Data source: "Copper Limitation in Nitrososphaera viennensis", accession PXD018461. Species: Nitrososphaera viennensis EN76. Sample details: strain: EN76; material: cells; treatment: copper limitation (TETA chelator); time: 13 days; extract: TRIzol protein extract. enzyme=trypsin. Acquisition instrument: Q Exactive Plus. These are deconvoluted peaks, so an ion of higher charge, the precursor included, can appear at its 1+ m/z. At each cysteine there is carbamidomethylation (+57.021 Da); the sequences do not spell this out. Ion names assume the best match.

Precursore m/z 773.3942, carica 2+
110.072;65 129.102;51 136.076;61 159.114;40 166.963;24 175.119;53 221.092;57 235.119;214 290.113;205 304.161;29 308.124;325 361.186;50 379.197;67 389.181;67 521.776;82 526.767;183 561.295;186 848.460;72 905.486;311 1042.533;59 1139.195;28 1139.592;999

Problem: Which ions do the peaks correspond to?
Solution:
* 110.072 = H immonium
* 136.076 = Y immonium
* 175.119 = y(1)+
* 221.092 = b(2)+
* 235.119 = internal PH
* 290.113 = b(3)-H2O+
* 304.161 = y(2)+
* 308.124 = b(3)+
* 389.181 = b(4)-H2O+
* 521.776 = y(10)++
* 561.295 = y(11)-H2O++
* 848.460 = y(8)+
* 905.486 = y(9)+
* 1042.533 = y(10)+
* 1139.592 = y(11)+

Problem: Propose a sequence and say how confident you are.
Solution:
  YGSVPHGGFGLGIER: 0.99